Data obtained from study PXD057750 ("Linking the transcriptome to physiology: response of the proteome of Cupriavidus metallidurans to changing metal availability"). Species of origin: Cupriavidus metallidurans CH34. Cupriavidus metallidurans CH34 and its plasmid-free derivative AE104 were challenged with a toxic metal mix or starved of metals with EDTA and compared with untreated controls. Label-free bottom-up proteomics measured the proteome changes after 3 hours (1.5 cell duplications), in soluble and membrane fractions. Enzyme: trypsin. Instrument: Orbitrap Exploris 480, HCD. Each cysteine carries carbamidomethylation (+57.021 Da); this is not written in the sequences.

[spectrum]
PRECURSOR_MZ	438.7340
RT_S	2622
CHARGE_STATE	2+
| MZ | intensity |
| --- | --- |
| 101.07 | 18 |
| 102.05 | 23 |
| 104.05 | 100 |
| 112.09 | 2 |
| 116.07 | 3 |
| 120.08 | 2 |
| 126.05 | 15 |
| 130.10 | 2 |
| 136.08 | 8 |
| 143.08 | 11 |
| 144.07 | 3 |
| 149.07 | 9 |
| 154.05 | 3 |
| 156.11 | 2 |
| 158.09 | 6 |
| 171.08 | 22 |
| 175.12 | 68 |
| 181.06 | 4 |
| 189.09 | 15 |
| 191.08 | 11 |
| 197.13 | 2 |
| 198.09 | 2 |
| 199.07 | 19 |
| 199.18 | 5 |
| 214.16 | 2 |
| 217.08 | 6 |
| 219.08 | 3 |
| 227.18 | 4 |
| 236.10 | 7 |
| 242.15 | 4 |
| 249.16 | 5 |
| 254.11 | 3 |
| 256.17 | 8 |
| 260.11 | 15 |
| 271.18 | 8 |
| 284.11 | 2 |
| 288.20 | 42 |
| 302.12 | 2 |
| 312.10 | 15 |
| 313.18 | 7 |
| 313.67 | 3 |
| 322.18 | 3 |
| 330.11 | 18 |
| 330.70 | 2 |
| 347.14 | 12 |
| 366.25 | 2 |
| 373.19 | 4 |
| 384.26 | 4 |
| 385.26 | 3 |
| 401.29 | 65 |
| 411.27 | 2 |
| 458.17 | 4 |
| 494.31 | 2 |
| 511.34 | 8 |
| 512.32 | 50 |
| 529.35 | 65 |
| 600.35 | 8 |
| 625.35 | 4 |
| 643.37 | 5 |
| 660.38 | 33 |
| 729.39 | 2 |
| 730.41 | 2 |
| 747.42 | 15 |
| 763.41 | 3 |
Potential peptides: {"ESMQLIR": "99%"}
Modifications: none; Calculated mass: 875.4535 Da; Mass error: -0.0 ppm; Matched intensity: 79%; Bond coverage: 6 of 6; Taxon: Cupriavidus metallidurans; Precursor neutral mass: 875.453 Da
Fragment matches: 104.05 immonium M | 175.12 y1 | 529.35 y4 | 401.29 y3 | 512.32 y4-NH3 | 288.20 y2 | 660.38 y5 | 102.05 a1 | 199.07 b2-H2O | 330.11 b3-H2O | 101.07 immonium Q | 747.42 y6 | 189.09 a2 | 260.11 internal MQ | 347.14 internal SMQ | 191.08 internal SM-CO | 271.18 y2-NH3 | 511.34 y4-H2O | 217.08 b2 | 158.09 y1-NH3 | 199.18 internal LI-CO | 643.37 y5-NH3 | 458.17 b4-H2O | 373.19 internal MQL | 227.18 internal LI | 242.15 internal QL | 384.26 y3-NH3 | 322.18 y5-NH3++ | 219.08 internal SM | 330.70 y5++ | 112.09 immonium R-NH3 | 214.16 internal QL-CO